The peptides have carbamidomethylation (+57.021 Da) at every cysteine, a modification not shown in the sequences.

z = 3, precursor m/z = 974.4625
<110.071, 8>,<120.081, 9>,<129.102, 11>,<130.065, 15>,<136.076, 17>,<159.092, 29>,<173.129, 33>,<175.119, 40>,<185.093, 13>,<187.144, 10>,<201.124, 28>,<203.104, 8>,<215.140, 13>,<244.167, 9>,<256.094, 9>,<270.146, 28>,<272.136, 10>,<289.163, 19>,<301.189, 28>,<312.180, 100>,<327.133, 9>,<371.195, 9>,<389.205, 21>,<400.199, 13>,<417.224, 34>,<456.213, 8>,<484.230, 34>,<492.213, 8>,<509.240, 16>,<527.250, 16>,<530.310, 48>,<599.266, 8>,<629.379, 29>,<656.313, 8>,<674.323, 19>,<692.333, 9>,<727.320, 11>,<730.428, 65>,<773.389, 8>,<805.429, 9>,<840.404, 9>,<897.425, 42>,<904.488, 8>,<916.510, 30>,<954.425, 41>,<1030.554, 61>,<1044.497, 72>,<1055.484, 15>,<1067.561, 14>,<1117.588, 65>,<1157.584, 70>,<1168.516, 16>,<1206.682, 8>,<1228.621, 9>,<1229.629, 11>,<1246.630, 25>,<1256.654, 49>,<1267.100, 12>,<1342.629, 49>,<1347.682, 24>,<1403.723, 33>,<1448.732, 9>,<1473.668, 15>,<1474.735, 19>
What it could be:
#1 SSLTPYRVYCDMTTESGGWTVIQNR	0.90
Mods: only the fixed ones; Elemental formula: C125H193N35O42S2; Monoisotopic mass: 2920.3484 Da; Intensity explained: 53%; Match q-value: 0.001; Protein match: Fibrinogen beta chain (FGB, A0A6J2DE39); Neutral mass: 2920.366 Da
Fragment assignments: 136.08 imm. Y | 159.09 imm. W | 173.13 internal SL-CO | 175.12 y1 | 185.09 internal TT-H2O | 187.14 internal LT-CO | 201.12 internal SL | 203.10 internal TT | 215.14 internal LT | 270.15 b3-H2O | 272.14 y2-NH3 | 289.16 y2 | 371.20 b4-H2O | 389.21 b4 | 400.20 y3-NH3 | 417.22 y3 | 530.31 y4 | 629.38 y5 | 730.43 y6 | 805.43 b7 | 904.49 b8 | 916.51 y7 | 1030.55 y9 | 1067.56 b9 | 1117.59 y10 | 1228.62 y11-H2O | 1229.63 y11-H2O 13C | 1246.63 y11 | 1267.10 y21 2+ | 1342.63 b11 | 1347.68 y12 | 1448.73 y13 | 1473.67 b12

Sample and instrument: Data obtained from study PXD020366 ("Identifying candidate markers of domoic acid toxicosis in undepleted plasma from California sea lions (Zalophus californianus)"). The sample comes from Zalophus californianus. Sample details: material: plasma, undepleted. Digestion enzyme: trypsin. Instrument = Orbitrap Fusion Lumos.